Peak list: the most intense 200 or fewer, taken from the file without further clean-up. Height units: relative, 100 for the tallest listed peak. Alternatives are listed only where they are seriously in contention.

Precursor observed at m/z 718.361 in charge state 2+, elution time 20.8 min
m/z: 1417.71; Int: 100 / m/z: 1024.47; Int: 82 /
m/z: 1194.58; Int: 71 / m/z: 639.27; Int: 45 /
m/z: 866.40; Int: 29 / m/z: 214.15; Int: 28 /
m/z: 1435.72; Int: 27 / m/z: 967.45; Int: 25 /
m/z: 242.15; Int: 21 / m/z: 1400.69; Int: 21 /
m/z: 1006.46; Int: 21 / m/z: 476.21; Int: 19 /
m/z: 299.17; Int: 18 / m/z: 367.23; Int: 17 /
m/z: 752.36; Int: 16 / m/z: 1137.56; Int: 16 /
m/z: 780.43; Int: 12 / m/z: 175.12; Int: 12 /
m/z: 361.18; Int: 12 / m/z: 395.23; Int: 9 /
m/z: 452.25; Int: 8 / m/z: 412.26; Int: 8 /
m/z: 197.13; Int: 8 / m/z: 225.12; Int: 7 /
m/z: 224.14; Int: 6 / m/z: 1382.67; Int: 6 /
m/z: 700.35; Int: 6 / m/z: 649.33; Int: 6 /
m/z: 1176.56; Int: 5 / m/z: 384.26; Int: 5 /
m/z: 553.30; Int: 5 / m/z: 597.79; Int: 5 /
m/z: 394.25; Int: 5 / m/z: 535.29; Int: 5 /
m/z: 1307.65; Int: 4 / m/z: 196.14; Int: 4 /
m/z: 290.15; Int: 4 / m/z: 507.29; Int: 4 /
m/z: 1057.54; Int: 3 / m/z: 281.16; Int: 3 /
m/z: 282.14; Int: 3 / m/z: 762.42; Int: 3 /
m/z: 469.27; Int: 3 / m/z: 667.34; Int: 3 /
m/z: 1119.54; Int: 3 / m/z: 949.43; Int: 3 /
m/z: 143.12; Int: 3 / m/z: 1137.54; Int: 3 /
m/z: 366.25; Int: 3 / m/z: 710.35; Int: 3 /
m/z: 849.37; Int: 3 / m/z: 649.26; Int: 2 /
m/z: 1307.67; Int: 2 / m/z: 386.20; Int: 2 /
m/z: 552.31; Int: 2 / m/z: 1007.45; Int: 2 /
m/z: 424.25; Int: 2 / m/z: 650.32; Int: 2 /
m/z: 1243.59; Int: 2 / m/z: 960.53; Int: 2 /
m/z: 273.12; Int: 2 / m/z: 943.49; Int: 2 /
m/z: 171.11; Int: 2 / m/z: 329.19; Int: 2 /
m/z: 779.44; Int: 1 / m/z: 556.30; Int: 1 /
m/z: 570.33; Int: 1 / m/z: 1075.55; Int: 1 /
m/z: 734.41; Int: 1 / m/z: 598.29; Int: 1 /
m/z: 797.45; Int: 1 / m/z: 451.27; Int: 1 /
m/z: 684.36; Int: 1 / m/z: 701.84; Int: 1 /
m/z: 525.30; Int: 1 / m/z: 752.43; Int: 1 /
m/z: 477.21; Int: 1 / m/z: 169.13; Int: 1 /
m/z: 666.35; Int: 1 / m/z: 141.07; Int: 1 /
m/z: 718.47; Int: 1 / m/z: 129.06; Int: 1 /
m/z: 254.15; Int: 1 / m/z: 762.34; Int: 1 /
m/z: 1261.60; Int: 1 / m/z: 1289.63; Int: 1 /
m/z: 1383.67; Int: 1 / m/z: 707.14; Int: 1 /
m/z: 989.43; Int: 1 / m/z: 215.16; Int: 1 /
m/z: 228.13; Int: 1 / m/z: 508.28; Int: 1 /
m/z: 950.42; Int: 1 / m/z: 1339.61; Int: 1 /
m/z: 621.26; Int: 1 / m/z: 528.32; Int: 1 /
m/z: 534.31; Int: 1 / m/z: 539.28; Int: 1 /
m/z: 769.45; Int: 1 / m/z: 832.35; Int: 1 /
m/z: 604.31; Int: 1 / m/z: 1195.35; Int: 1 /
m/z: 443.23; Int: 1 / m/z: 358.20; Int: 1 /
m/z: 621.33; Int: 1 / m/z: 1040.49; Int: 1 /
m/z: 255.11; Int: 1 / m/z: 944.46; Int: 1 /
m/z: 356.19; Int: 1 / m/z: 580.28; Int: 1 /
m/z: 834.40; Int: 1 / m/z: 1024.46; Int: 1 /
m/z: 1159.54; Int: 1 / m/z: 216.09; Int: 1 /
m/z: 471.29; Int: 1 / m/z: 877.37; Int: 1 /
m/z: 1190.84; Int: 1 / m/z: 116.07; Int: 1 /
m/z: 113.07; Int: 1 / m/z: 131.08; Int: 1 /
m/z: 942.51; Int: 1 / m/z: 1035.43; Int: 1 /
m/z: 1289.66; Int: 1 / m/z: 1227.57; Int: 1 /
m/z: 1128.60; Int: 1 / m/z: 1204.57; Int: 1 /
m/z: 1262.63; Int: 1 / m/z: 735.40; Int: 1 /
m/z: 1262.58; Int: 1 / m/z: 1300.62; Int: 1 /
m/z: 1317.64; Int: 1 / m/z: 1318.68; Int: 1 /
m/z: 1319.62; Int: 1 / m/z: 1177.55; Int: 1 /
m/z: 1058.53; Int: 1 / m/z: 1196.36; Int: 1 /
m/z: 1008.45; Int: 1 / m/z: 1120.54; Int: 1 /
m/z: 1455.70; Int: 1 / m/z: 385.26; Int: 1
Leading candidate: QLGLGTNIYDADR - very high, 99%
Molecular formula: C61H98N18O22; Theoretical neutral mass: 1434.7103 Da; Share of listed intensity explained: 71%; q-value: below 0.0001; Observed mass: 1434.707 Da; Order taken from the database: none
Annotation: 175.12 y1, 290.15 y2, 361.18 y3, 476.21 y4, 639.27 y5, 752.36 y6, 866.40 y7, 967.45 y8, 1024.47 y9, 1137.56 y10, 1194.58 y11, 597.79 y11²⁺, 1307.65 y12, 242.15 b2, 299.17 b3, 412.26 b4, 469.27 b5, 570.33 b6, 684.36 b7, 797.45 b8, 960.53 b9, 1075.55 b10, 1261.60 b12, 273.12 y2-NH3, 621.26 y5-H2O, 849.37 y7-NH3, 949.43 y8-H2O, 950.42 y8-NH3, 1006.46 y9-H2O, 1007.45 y9-NH3, 1119.54 y10-H2O, 1176.56 y11-H2O, 1177.55 y11-NH3, 1289.66 y12-H2O, 224.14 b2-H2O, 225.12 b2-NH3, 281.16 b3-H2O, 282.14 b3-NH3, 394.25 b4-H2O, 395.23 b4-NH3, 451.27 b5-H2O, 452.25 b5-NH3, 552.31 b6-H2O, 553.30 b6-NH3, 666.35 b7-H2O, 667.34 b7-NH3, 779.44 b8-H2O, 780.43 b8-NH3, 942.51 b9-H2O, 943.49 b9-NH3, 1057.54 b10-H2O, 1243.59 b12-H2O, 214.15 a2, 384.26 a4, 769.45 a8, 1435.72 precursor, 143.12 LG-CO internal, 171.11 LG internal, 386.20 LGTN internal, 215.16 a2 13C, 385.26 a4 13C, 477.21 y4 13C, 598.29 y11²⁺ 13C, 1008.45 y9-NH3 13C, 1058.53 b10-H2O 13C, 1120.54 y10-H2O 13C

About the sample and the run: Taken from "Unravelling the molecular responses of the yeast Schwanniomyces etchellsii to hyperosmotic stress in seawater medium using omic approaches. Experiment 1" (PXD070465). Sample details: organism: Schwanniomyces etchellsii; strain: CECT 11406; material: yeast cells. Enzyme: trypsin. The spectra were recorded on TripleTOF 6600+.